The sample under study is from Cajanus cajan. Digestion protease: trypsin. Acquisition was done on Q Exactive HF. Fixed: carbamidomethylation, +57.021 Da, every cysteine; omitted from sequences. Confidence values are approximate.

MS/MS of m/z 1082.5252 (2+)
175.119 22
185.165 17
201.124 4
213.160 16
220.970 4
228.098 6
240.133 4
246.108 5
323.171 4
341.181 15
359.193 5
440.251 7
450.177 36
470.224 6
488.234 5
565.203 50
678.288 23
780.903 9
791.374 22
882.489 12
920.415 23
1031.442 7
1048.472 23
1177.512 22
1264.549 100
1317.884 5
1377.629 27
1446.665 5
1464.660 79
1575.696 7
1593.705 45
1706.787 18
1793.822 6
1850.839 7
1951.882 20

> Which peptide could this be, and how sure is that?
IVTGSLESLSEQELIDCDR 0.99

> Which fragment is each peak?
175.119 → y1
185.165 → a2
201.124 → VT internal
213.160 → b2
228.098 → TGS-H2O internal
246.108 → TGS internal
359.193 → TGSL internal
440.251 → b5-H2O
450.177 → y3
565.203 → y4
678.288 → y5
791.374 → y6
882.489 → b9-H2O
920.415 → y7
1031.442 → y8-NH3
1048.472 → y8
1177.512 → y9
1264.549 → y10
1377.629 → y11
1446.665 → y12-H2O
1464.660 → y12
1575.696 → y13-H2O
1593.705 → y13
1706.787 → y14
1793.822 → y15
1850.839 → y16
1951.882 → y17

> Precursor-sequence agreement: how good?
The error is -0.3 ppm, given a calculated m/z of 1082.5255.

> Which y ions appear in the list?
y1, y3, y4, y5, y6, y7, y8, y9, y10, y11, y12, y13, y14, y15, y16 and y17.

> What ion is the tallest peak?
m/z: 1264.549 | Ion: y10 | Description: the last 10 residues (SEQELIDCDR), charge 1+